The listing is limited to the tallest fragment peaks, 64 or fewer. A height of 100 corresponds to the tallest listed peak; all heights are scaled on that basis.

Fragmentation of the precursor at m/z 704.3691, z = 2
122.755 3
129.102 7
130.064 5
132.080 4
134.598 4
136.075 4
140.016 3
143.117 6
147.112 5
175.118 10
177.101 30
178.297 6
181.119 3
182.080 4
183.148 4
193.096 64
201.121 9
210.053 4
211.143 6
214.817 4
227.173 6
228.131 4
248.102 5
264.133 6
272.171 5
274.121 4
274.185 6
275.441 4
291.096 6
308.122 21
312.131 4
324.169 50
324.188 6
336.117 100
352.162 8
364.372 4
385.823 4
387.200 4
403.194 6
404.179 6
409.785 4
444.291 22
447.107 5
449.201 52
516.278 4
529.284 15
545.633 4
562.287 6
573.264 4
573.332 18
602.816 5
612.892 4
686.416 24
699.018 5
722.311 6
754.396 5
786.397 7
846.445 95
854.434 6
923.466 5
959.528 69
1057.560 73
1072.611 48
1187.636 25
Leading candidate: [+57.0215]-YDLLC[+57.0215]LEGLVR 85% / other 15%
Modifications: carbamidomethylation on the N-terminus and carbamidomethylation on C5; Monoisotopic mass: 1406.7228 Da; Backbone bonds with an ion: 9 of 10; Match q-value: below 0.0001; Order not fixed by the main ion series: G8-L9
Interpreted peaks:
b2 336.12
y7 846.45
y8 959.53
a1 193.10
b3 449.20
y9 1072.61
y10 1187.64
y6 686.42
y4 444.29
a2 308.12
y5 573.33
y1 175.12
b4 562.29
y2 274.19
b5 722.31
internal-LL 227.17
internal-LLC[+57.0215] 387.20
imm(Y) 136.08
internal-LC[+57.0215] 274.12

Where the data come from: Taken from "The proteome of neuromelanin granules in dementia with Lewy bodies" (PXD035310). Material from Homo sapiens was analysed. Proteins were cut into peptides with trypsin. Tandem mass spectra were obtained on Orbitrap Fusion Lumos by means of HCD fragmentation.